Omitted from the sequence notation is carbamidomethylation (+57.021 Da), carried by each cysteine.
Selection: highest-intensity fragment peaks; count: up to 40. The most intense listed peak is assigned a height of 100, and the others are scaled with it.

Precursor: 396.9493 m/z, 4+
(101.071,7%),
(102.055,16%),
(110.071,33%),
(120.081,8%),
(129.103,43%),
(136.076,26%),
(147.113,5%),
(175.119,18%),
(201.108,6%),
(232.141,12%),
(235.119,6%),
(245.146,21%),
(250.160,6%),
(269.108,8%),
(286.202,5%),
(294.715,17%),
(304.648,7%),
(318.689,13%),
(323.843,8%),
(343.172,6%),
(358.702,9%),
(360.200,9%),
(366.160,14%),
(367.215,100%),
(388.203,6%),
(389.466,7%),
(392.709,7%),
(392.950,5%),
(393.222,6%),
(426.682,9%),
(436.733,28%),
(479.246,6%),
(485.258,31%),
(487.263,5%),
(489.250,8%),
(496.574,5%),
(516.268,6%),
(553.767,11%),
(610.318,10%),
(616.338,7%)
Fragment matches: [(175.119, "y1"), (250.160, "y4++"), (318.689, "y5++"), (367.215, "y6++"), (245.146, "y6+++"), (489.250, "y8++"), (553.767, "y9++"), (610.318, "y10++"), (496.574, "y12+++"), (366.160, "b3"), (479.246, "b4"), (304.648, "b5++"), (426.682, "b7++"), (358.702, "y6-NH3++"), (201.108, "a2"), (235.119, "PH internal"), (269.108, "MH internal"), (102.055, "imm E"), (110.071, "imm H")]
Leading candidate: PMHLEEDPHAPRR
Est. probability: 99%
Calculated monoisotopic mass: 1583.7627 Da; Precursor mass error: +3.4 ppm; Backbone bonds with an ion: 8 of 12; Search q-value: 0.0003; Observed mass: 1583.768 Da; Order taken from the database: M2-H3, E6-D7, A10-R12

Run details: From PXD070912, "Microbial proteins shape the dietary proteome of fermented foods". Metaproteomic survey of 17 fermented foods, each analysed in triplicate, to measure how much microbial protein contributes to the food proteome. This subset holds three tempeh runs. Conditions of this sample: material: tempeh; extract: SDS lysate, S-Trap tryptic peptides. The proteins were cleaved with trypsin. Setup: Orbitrap Exploris 480, HCD.